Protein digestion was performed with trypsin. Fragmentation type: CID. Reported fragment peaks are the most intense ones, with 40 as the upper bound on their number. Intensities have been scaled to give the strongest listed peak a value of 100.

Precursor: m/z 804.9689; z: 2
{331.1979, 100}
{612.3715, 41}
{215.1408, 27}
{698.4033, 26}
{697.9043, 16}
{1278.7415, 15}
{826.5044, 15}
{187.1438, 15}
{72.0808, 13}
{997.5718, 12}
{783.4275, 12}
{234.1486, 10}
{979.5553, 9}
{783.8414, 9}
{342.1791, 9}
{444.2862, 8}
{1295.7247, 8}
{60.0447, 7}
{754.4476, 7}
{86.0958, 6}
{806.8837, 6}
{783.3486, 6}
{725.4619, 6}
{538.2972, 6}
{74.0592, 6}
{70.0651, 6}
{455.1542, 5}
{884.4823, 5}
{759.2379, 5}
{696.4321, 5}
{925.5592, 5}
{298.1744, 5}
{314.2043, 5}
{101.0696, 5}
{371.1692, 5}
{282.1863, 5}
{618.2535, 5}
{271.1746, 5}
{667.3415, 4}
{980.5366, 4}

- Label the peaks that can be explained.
  234.1486 = y2, 331.1979 = y3, 444.2862 = y4, 612.3715 = y6, 725.4619 = y7, 826.5044 = y8, 925.5592 = y9, 1295.7247 = y13, 697.9043 = y14++, 754.4476 = y15++, 215.1408 = b2, 314.2043 = b3, 783.4275 = b8, 884.4823 = b9, 997.5718 = b10, 1278.7415 = b13, 538.2972 = b6-H2O, 667.3415 = b7-NH3, 979.5553 = b10-H2O, 980.5366 = b10-NH3, 74.0592 = a1, 187.1438 = a2, 298.1744 = int. IPS, 342.1791 = int. VGGQ, 371.1692 = int. GGQQ, 60.0447 = imm. S, 70.0651 = imm. P, 72.0808 = imm. V, 86.0958 = imm. L/I, 101.0696 = imm. Q, 698.4033 = y14++ isotope

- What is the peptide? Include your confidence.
  TLVGGQQVTLPAIPSK
Reliability: 99%

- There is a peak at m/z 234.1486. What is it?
  m/z 234.1486: y2, the last 2 residues (SK), charge 1+.

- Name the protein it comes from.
  Zonadhesin (ZAN, A0A9L0S0J2), residues 989 to 1004.

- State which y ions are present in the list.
  y2, y3, y4, y6, y7, y8, y9, y13, y14 and y15.